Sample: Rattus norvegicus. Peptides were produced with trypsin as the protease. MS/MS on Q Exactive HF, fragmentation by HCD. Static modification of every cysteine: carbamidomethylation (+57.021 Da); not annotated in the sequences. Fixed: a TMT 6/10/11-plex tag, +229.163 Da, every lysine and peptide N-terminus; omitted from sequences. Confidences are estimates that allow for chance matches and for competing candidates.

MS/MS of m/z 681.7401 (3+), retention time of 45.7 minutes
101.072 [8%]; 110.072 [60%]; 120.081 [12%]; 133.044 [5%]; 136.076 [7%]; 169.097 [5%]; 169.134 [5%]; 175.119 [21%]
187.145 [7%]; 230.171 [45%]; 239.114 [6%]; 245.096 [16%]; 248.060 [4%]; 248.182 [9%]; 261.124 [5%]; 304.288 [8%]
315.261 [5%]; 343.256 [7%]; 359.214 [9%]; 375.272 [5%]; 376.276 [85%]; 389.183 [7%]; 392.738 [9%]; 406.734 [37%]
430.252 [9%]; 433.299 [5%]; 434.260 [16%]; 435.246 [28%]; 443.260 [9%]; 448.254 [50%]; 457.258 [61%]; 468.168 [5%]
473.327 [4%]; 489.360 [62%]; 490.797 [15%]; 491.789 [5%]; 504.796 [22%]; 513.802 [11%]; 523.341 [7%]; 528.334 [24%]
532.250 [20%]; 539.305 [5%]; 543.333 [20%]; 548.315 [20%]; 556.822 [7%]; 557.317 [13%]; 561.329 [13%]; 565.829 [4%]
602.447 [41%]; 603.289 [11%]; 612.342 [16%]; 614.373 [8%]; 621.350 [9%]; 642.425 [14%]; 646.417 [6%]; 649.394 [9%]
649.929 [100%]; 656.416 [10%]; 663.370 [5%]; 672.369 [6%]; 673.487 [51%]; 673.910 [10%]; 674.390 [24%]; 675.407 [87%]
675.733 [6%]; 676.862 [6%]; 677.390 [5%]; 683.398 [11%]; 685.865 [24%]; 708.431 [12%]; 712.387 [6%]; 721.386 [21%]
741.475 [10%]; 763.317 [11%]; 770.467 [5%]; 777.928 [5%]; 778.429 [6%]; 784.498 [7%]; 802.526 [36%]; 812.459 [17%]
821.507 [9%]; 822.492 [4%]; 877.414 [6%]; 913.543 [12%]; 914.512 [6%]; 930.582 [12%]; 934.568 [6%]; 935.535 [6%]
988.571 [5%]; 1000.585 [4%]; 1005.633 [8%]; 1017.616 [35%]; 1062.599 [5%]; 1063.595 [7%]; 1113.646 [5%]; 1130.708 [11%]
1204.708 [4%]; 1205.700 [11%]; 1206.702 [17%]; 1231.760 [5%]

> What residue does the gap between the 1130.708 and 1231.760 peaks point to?
Peak-to-peak difference 101.052; matches threonine (T), residue mass 101.048.

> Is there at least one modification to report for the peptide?
The answer is no.

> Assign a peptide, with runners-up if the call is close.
{"NLAFHTLSQEALLK": "98%"}

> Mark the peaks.
Q immonium (101.072); H immonium (110.072); F immonium (120.081); intact tag (230.171); int. HT (239.114); y_1 (376.276); b_5++ (406.734); b_6-H2O++ (448.254); b_6++ (457.258); y_2 (489.360); b_7-H2O++ (504.796); b_7++ (513.802); b_3 (528.334); b_8-H2O++ (548.315); b_8++ (557.317); y_3 (602.447); b_9-H2O++ (612.342); b_9++ (621.350); y_4 (673.487); b_4 (675.407); prec-H2O+++ (675.733); b_10-H2O++ (676.862); b_10++ (685.865); b_11-H2O++ (712.387); b_11++ (721.386); b_12++ (777.928); b_12++ M+1 (778.429); y_5 (802.526); b_5 (812.459); y_6-NH3 (913.543); y_6 (930.582); y_7-NH3 (1000.585); y_7 (1017.616); b_8 (1113.646); y_8 (1130.708); y_9 (1231.760)
Probably mixed in: VMTIPYQPM[Oxidation]PASSPVICAGGQDR, 4+, precursor 680.84. Ions: y_1 (175.119); y_5 (532.250); b_3 (561.329); y_6 (603.289); y_7 (763.317)